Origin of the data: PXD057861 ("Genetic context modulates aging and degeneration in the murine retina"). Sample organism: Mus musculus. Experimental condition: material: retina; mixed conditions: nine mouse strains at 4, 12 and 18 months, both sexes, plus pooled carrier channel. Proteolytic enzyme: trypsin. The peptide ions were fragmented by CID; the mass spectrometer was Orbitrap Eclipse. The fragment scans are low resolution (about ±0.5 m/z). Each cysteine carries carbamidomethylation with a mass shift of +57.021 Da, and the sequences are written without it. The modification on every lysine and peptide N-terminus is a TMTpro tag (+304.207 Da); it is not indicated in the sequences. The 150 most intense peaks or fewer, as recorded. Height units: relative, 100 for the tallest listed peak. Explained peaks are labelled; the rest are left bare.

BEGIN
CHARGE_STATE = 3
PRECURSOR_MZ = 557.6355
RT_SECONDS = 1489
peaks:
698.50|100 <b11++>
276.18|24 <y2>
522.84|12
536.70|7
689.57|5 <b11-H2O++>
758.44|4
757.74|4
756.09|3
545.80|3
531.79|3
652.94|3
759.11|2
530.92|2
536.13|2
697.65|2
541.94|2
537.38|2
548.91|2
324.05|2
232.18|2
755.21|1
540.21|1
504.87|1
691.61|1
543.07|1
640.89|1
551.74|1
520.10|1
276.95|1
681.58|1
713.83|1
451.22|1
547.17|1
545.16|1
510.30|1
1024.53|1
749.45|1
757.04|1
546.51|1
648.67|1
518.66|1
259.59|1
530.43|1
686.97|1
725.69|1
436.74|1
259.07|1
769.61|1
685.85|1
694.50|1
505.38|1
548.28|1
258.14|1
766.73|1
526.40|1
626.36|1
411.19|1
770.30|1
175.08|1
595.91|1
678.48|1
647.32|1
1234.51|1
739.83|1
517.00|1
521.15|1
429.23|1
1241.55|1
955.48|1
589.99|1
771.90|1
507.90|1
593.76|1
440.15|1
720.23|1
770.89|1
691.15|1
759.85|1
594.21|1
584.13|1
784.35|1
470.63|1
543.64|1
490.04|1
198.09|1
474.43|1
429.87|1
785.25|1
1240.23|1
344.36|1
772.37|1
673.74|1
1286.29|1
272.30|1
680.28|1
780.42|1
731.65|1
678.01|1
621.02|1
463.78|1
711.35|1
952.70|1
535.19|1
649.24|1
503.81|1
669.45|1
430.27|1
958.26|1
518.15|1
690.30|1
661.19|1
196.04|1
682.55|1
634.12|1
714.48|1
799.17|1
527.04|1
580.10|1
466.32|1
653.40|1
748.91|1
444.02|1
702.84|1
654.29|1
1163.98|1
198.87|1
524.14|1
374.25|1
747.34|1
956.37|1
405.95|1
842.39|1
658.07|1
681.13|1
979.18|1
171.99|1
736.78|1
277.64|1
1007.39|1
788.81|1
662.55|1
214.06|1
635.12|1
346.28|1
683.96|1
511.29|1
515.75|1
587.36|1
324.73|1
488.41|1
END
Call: GREPGAHSALDTR
Confidence: 0.90
Next best: none in contention
Monoisotopic mass: 1669.8821 Da; Precursor error: +1.6 ppm; Explained intensity: 51%; Bond coverage: 1 of 12; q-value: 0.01; Protein: Secretogranin-1 (Chgb, P16014); Location: 421-433; Protein's organism: Mus musculus; Stretches of unproven order: G1-D11, T12-R13